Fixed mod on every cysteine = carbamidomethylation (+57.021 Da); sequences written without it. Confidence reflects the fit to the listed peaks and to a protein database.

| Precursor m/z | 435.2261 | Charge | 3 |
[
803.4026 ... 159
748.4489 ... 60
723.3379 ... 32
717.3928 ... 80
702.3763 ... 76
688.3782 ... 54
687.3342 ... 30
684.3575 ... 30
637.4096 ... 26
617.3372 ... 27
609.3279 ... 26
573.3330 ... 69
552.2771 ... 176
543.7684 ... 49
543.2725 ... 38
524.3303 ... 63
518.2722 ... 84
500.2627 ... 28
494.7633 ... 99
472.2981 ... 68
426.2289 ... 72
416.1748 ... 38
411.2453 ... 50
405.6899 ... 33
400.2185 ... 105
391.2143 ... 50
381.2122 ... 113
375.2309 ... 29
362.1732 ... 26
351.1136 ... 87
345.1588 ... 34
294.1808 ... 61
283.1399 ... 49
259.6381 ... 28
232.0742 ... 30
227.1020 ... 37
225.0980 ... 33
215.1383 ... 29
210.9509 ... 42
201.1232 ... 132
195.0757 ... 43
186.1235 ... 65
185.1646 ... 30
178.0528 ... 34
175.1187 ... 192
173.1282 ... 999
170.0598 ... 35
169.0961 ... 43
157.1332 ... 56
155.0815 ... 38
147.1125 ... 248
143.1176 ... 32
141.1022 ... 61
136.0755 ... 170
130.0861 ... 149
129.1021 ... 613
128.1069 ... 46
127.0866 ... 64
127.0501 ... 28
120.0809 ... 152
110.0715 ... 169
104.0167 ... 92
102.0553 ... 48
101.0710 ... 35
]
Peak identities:
147.1125: y1
294.1808: y2
381.2122: y3
518.2722: y4
259.6381: y4++
617.3372: y5
688.3782: y6
803.4026: y7
494.7633: y9++
552.2771: y10++
201.1232: b2
687.3342: b7
129.1021: y1-H2O
130.0861: y1-NH3
500.2627: y4-H2O
543.2725: y10-H2O++
543.7684: y10-NH3++
173.1282: a2
186.1235: GK internal
225.0980: HS internal
416.1748: DGKD internal
110.0715: imm H
120.0809: imm F
Proposed sequence: SIDGKDAVHSFK
Conf.: 0.99
Other contenders: nothing close
Modifications: none
Calculated monoisotopic mass: 1302.6568 Da
Precursor mass error: -0.3 ppm
Bond coverage: 9 of 11
Protein match: Phospholipase DDHD1 (DDHD1, Q8NEL9)
Protein's organism: Homo sapiens
Precursor neutral mass: 1302.656 Da
Residues whose order the peaks leave open: S1-I2, G4-K5

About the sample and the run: This one is from Homo sapiens. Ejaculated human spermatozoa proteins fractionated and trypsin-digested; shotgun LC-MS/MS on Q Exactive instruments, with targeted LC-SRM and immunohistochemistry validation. The sample: material: ejaculated spermatozoa. Proteins were digested with trypsin. How were the ions fragmented? By HCD.